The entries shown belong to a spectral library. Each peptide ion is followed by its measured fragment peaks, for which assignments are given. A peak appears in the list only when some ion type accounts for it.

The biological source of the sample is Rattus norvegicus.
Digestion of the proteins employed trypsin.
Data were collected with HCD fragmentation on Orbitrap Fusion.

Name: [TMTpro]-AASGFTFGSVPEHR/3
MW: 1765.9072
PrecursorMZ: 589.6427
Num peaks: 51
120.0808 100 imm. F
158.0923 4 y1-17
175.1189 30 y1
177.1021 6 int(GF-28)
199.1074 3 int(PE-28)
205.0970 6 int(GF)
221.1283 14 int(FT-28)
227.1024 2 int(PE)
231.1127 4 int(FT-18)
249.0979 2 int(EH-18)
249.1231 6 int(FT)
267.1087 2 int(EH)
269.6400 14 y4^2
274.1184 7 int(SGF-18)
288.1342 4 int(GFT-18)
292.1289 5 int(SGF)
294.1673 3 y2-18
295.1512 8 y2-17
305.2142 9 intact tag
306.1445 3 int(GFT)
312.1777 39 y2
348.2565 5 a1
364.1613 5 int(PEH)
376.2513 19 b1
419.2935 3 a2
424.1938 1 y3-17
441.2203 4 y3
447.2883 18 b2
506.3255 2 a3
516.3096 4 b3-18
521.2463 12 y4-17
534.3203 19 b3
538.2728 64 y4
563.3466 2 a4
573.3312 9 b4-18
591.3416 65 b4
637.3411 9 y5
706.3616 2 y6-18
710.4151 18 a5
724.3734 16 y6
738.4100 33 b5
763.3862 2 y7-18
764.3677 2 y7-17
781.3945 48 y7
811.4608 3 a6
821.4471 22 b6-18
839.4578 18 b6
910.4521 2 y8-18
928.4627 21 y8
1029.5103 7 y9
1112.5687 3 b9-18
How sure: 99%